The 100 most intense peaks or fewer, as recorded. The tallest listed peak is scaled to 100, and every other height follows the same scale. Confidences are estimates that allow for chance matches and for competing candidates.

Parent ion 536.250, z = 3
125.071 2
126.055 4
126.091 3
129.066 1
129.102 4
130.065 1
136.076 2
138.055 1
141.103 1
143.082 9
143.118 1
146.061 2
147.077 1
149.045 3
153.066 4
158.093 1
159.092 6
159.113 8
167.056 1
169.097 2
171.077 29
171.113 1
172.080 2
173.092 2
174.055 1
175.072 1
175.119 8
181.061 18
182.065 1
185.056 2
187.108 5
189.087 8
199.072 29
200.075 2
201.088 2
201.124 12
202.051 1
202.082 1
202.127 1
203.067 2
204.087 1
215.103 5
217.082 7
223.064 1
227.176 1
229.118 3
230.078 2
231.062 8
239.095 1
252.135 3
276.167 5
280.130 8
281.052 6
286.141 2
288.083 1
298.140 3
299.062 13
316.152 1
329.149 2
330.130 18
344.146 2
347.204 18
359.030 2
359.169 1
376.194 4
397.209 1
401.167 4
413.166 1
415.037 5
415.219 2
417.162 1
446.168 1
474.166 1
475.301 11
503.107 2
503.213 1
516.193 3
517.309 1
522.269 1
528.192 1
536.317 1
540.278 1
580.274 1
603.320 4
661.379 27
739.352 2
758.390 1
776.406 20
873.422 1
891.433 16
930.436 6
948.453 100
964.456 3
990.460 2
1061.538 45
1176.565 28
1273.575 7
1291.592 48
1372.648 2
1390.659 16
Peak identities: no ion series assigned
Assignment: unassigned

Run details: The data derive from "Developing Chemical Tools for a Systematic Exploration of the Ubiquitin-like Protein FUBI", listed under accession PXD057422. Biological source: Homo sapiens. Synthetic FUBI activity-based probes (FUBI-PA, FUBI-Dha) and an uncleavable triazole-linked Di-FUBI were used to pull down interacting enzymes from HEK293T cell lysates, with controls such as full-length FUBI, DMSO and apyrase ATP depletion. Recorded for this sample: strain: HEK293T; material: cell lysate pulldown; extract: neutravidin affinity pulldown. Proteins were subjected to digestion with trypsin. The instrument used was Orbitrap Exploris 480. Where isotope peaks gave a fragment's charge, it was converted to its singly charged m/z.